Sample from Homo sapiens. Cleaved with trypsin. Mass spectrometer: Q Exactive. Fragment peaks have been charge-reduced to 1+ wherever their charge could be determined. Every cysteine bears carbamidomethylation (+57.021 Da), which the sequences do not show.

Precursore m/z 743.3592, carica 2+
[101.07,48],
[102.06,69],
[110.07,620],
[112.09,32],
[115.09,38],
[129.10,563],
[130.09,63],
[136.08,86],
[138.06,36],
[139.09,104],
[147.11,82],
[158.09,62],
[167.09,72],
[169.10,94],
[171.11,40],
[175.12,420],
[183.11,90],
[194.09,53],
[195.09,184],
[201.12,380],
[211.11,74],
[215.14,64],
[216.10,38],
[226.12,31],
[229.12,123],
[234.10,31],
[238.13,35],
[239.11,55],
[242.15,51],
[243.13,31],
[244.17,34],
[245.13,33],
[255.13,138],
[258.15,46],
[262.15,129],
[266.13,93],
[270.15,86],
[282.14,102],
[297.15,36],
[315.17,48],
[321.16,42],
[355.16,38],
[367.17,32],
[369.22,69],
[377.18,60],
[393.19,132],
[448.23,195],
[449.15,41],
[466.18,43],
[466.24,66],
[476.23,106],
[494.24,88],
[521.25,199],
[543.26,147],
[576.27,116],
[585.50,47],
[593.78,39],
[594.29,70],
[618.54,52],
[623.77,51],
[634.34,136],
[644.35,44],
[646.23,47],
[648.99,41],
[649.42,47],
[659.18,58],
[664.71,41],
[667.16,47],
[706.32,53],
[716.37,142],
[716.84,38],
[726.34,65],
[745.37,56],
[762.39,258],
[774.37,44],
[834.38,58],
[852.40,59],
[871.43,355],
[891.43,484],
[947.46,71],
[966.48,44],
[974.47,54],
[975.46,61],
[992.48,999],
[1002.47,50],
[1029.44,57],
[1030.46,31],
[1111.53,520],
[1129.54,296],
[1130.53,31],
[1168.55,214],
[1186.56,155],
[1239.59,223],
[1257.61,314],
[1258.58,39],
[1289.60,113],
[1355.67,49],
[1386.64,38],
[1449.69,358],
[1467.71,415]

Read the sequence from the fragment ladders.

Precursor m/z 743.3592, charge 2+, neutral mass 1484.704 Da.

The y ions, taken from the C-terminus, build up from water plus a proton (19.018):
y1 175.12: +156.10 = R
y2 262.15: +87.03 = S
y3 393.19: +131.04 = M
y4 521.25: +128.06 = Q
y5 634.34: +113.09 = L/I
y6 762.39: +128.05 = Q
y7 891.43: +129.04 = E
y8 992.48: +101.05 = T
y9 1129.54: +137.06 = H
y10 1186.56: +57.02 = G
y11 1257.61: +71.05 = A
From the final y ion to the full peptide (MH+): 228.10 = perhaps D + L/I, or E + V, or M + P, or N + N (order unknown)

b-ion ladder, read starting at the N-terminus, from a single proton (1.007):
b2 229.12: +228.11 = perhaps D + L/I, or E + V, or M + P (order unknown)
b? 494.24: +265.12 = perhaps H + Q (order unknown)

Sequence with mass gaps: <gap 228.11>AGHTEQLQMSR. Mass does not tell L from I, so L stands for either.

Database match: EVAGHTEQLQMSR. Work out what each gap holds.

EV accounts for the 228.11 gap (calc. 228.111).
Its calculated mass is 1484.704 Da, and the precursor gives 1484.704.

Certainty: confident, 99%
Ion assignments: 992.48 y8, 110.07 imm H, 1111.53 y9-H2O, 891.43 y7, 175.12 y1, 201.12 a2, 1257.61 y11, 1129.54 y9, 762.39 y6, 1239.59 y11-H2O, 1168.55 y10-H2O, 521.25 y4, 195.09 int. GH, 1186.56 y10, 634.34 y5, 393.19 y3, 262.15 y2, 229.12 b2, 476.23 b5-H2O, 282.14 b3-H2O, 266.13 int. AGH, 494.24 b5, 211.11 b2-H2O, 167.09 int. GH-CO, 947.46 b9-H2O, 102.06 a1, 466.24 a5, 158.09 y1-NH3, 975.46 y8-NH3, 834.38 b8-H2O, 745.37 y6-NH3, 239.11 int. HT, 974.47 y8-H2O, 706.32 b7-H2O, 242.15 int. QL, 101.07 imm Q, 171.11 int. VA, 593.78 y10²⁺, 245.13 y2-NH3, 112.09 imm R-NH3, 367.17 int. AGHT